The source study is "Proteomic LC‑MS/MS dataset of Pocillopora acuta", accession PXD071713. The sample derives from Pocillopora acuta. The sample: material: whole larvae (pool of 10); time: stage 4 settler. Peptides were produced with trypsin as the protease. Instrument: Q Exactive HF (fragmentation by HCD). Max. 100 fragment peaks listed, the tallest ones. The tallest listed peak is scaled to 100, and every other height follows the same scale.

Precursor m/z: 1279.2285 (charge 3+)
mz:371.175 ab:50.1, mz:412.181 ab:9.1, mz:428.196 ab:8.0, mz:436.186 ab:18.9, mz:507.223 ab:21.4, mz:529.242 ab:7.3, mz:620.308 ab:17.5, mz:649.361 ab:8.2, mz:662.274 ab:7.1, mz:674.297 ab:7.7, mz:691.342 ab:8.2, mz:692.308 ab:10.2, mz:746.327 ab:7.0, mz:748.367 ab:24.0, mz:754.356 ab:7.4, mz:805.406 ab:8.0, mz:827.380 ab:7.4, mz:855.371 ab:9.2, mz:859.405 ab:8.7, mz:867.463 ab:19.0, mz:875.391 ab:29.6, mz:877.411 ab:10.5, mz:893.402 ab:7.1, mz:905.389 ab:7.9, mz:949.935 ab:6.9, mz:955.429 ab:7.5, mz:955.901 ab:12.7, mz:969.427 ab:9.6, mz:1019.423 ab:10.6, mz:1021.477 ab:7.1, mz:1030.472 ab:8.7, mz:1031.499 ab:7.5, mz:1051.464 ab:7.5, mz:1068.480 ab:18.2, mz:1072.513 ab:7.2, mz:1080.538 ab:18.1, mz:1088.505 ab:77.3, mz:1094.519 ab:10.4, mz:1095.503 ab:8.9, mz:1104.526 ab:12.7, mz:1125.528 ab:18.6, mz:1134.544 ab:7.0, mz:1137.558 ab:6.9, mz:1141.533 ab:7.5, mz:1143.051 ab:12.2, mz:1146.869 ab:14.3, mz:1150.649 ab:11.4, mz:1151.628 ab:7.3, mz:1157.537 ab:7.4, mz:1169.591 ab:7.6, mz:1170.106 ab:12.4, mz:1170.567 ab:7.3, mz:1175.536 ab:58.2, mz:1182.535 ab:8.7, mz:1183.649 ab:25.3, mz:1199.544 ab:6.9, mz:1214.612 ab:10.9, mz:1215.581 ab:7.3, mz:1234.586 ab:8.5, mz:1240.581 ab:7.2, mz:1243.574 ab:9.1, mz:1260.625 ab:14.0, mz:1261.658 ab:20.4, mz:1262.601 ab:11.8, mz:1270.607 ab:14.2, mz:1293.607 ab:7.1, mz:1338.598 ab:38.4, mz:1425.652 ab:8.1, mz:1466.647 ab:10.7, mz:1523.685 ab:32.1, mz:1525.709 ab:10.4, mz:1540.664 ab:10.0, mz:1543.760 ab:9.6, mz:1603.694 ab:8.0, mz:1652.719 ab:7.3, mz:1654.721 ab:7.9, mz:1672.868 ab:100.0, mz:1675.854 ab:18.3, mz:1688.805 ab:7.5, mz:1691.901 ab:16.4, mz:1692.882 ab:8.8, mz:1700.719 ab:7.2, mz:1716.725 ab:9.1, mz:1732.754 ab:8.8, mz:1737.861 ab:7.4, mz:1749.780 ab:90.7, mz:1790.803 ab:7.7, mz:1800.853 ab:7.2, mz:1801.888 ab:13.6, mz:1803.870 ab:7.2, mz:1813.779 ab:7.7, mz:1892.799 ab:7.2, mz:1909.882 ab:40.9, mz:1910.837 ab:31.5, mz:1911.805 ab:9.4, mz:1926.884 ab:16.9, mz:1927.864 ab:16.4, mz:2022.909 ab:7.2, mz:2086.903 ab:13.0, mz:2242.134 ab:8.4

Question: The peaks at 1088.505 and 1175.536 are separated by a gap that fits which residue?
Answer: For a gap of 87.031, the match is serine (S), with residue mass 87.032.

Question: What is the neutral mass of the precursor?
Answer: A neutral mass of 3834.664 Da follows from (m/z − 1.00728) × 3.

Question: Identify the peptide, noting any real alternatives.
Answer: C(cam)PIGTYYNVNKDDC(cam)LLC(cam)PEGQYSPNEGALAC(cam)EK
ID confidence: confident

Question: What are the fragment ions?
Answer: 371.18 = b3, 412.18 = int(PEGQ), 428.20 = b4, 436.19 = y3, 507.22 = y4, 529.24 = b5, 620.31 = y5, 662.27 = int(PEGQYS), 674.30 = b6-H2O, 691.34 = y6, 692.31 = b6, 748.37 = y7, 827.38 = a7, 855.37 = b7, 859.41 = y8-H2O, 875.39 = y16^2+, 877.41 = y8, 955.43 = b16-NH3^2+, 969.43 = b8, 1051.46 = b9-NH3, 1068.48 = b9, 1088.51 = y10, 1157.54 = y11-H2O, 1175.54 = y11, 1182.54 = b10, 1293.61 = b11-NH3, 1338.60 = y12, 1425.65 = b12, 1466.65 = y13, 1523.69 = y14, 1540.66 = b13, 1652.72 = y15, 1700.72 = b14, 1732.75 = y16-NH3, 1749.78 = y16, 1813.78 = b15, 1892.80 = y17-NH3, 1926.88 = b16, 2022.91 = y18, 2086.90 = b17

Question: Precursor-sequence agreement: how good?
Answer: We calculate m/z 1279.2284, so the error is +0.1 ppm.

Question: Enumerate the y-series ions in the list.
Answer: y3, y4, y5, y6, y7, y8, y10, y11, y12, y13, y14, y15, y16 and y18.

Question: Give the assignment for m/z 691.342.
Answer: Peak at m/z 691.342, assigned y6: the last 6 residues (ALACEK), charge 1+.

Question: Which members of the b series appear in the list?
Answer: b3, b4, b5, b6, b7, b8, b9, b10, b12, b13, b14, b15, b16 and b17.